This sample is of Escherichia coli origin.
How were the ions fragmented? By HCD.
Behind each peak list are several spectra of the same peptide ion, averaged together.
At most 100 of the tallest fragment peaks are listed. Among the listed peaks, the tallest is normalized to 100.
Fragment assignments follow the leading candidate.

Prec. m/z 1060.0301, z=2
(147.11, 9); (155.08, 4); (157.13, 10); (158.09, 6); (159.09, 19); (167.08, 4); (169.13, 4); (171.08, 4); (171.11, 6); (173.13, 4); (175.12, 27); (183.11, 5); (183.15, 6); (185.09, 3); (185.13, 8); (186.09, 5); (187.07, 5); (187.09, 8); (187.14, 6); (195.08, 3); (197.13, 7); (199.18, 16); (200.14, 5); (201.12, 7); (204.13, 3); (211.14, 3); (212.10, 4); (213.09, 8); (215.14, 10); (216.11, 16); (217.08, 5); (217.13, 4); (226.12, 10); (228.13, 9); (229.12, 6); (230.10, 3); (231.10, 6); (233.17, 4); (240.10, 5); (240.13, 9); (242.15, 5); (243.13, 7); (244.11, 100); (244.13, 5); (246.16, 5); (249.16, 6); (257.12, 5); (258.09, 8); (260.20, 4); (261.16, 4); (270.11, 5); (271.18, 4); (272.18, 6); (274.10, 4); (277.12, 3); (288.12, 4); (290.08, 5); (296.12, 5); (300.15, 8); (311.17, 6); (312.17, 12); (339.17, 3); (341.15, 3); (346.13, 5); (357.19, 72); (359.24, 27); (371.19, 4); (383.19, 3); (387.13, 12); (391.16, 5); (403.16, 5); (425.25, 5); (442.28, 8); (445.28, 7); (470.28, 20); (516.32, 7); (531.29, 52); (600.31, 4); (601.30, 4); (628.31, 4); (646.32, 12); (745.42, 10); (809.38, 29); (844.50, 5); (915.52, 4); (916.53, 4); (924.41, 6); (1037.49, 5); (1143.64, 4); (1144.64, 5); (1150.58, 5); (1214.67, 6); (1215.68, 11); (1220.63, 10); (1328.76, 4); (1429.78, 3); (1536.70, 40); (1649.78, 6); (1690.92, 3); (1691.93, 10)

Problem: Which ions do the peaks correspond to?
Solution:
157.13  internal AL-CO
158.09  y1-NH3
159.09  imm. W
175.12  y1
183.15  internal IP-CO
185.13  internal AL
187.07  internal DA
201.12  internal ID-CO
211.14  internal IP
215.14  internal EL-CO
216.11  a2
229.12  internal ID
230.10  internal PC(+57.02)-CO
243.13  internal EL
244.11  b2
258.09  internal PC(+57.02)
271.18  y2-NH3
290.08  internal C(+57.02)E
300.15  internal DAL
357.19  b3
359.24  y3
387.13  internal PC(+57.02)E
403.16  internal C(+57.02)EL
442.28  a4
470.28  b4
531.29  y5
628.31  y6-H2O
646.32  y6
809.38  y7
924.41  y8
1037.49  y9
1150.58  y10
1536.70  y13
1649.78  y14

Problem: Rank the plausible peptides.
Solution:
  GWIIIPC(+57.02)ELIDYN(+0.98)GDALR (firm)

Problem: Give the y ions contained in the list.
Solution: y1, y3, y5, y6, y7, y8, y9, y10, y13 and y14.

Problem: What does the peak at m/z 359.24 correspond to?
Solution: Peak m/z 359.24 -> y3: the last 3 residues (ALR), charge 1+.